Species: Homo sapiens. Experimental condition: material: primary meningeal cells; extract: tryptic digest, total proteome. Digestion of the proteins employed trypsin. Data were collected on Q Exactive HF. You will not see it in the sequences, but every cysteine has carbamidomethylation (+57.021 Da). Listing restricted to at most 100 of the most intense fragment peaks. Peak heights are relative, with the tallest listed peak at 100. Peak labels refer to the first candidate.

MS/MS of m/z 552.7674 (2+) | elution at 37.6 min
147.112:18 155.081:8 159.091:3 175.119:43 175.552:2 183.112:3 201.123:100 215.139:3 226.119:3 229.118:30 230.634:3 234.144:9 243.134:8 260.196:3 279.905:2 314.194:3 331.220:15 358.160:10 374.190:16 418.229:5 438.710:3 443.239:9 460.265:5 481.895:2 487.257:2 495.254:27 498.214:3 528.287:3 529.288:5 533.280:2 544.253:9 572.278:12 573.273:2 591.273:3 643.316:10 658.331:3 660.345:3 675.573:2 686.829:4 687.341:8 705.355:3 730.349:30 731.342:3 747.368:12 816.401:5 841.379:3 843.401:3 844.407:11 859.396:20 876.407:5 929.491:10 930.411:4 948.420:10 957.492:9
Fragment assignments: y1 at 175.12, a2 at 201.12, int LE-CO at 215.14, b2 at 229.12, int LE at 243.13, y2-NH3 at 314.19, y2 at 331.22, b3 at 358.16, y6^2 at 374.19, y7^2 at 438.71, y3-NH3 at 443.24, y3 at 460.27, y8^2 at 495.25, b5-H2O at 498.21, precursor-NH3^2 at 544.25, y4-NH3 at 572.28, y5-NH3 at 643.32, y5 at 660.35, y6-NH3 at 730.35, y6 at 747.37, y7-NH3 at 859.40, y7 at 876.41, b8 at 930.41
Suggested sequence: DLESAEERR
Match probability: 0.99
PTMs: none | Mass error: -0.4 ppm | Explained intensity: 71% | Bond coverage: 7 of 8 | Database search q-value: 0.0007 | Protein's organism: Homo sapiens | Neutral mass: 1103.520 Da